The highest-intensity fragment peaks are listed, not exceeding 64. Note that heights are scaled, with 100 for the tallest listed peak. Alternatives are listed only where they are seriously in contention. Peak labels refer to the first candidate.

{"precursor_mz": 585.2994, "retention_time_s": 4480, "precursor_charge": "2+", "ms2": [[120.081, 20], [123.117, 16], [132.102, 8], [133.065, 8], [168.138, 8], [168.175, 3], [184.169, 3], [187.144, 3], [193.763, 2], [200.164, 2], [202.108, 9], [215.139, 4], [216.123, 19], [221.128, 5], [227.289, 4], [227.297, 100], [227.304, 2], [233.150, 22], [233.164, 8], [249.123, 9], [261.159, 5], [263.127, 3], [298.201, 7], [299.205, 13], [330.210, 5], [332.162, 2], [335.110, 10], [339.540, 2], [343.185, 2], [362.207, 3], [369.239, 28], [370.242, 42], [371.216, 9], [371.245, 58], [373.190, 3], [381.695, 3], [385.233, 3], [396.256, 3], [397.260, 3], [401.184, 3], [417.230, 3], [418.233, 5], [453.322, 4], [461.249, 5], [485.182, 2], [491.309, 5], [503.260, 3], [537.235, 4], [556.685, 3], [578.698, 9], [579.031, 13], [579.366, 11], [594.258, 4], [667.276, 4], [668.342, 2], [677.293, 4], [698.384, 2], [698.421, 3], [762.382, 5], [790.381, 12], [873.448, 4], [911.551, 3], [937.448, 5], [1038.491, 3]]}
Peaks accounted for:
  132.102 y1 +L
  233.150 y2 +T
  261.159 b2 +IF
  537.235 b4 +EM(ox)
  594.258 b5 +G
  790.381 b7 +PV
  937.448 b8 +F
  1038.491 b9 +T
  215.139 y2-H2O
  762.382 y7-H2O
  873.448 b8-CH4SO
  233.164 a2
  362.207 a3
  120.081 Imm-F
Putative IDs:
#1 IFEM(ox)GPVFTL - confident, 99%
Precursor error: +0.4 ppm
Matched intensity: 18%
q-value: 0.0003
Source protein: Cytochrome c oxidase subunit 2 (MT-CO2, P00403)
Residues: 218-227
Measured neutral mass: 1168.584 Da
Residues whose order the peaks leave open: I1-F2, E3-M4, P6-V7

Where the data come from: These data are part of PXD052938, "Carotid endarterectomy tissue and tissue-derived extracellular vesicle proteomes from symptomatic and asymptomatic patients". Sample: Homo sapiens. Protein digestion was performed with trypsin. Data were collected with HCD fragmentation on Orbitrap Exploris 480.